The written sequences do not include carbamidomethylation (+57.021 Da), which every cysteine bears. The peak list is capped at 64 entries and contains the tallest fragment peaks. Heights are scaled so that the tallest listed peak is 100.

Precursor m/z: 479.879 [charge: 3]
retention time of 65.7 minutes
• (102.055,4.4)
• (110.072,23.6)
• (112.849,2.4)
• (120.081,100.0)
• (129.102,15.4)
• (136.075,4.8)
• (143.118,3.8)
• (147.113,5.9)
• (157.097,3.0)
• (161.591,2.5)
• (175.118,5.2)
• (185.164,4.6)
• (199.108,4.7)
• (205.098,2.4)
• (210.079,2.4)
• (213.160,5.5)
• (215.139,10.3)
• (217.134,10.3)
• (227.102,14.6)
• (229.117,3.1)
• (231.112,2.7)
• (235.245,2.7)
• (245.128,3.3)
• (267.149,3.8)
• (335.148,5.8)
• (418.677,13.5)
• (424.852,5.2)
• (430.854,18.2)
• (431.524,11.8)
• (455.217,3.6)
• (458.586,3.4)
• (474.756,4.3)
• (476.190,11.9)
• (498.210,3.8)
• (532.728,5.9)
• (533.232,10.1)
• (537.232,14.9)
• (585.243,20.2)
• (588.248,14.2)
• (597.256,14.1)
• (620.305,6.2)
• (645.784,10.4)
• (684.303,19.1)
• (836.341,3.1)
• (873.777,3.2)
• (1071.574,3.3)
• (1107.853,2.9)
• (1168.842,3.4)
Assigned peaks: y1 (175.12), y2 (335.15), y3 (498.21), y4 (585.24), y7 (836.34), y7^2 (418.68), y8^2 (476.19), y9^2 (532.73), y10^2 (597.26), y11^2 (645.78), y11^3 (430.85), b2 (245.13), y10-H2O^2 (588.25), a2 (217.13), int PE-CO (199.11), int PE (227.10), int LN(+0.98) (229.12), imm E (102.06), imm H (110.07), imm F (120.08), imm Y (136.08)
Candidate: FPELN(+0.98)GGHSYCR [almost certain, 99%]
Formula: C62H88N18O20S
Bond coverage: 9 of 11
Protein: Inactive tyrosine-protein kinase transmembrane receptor ROR1 (ROR1, Q01973)
Protein positions: 352-363
Neutral mass: 1436.615 Da
Order not shown by the fragments: G6-H8

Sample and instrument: The sample under study is from Homo sapiens. Experimental condition: strain: OVCAR433; material: exosomes from cell culture; health: epithelial ovarian cancer; method: Q Exactive LC-MS/MS. The protease here was trypsin. Ion dissociation was performed by HCD.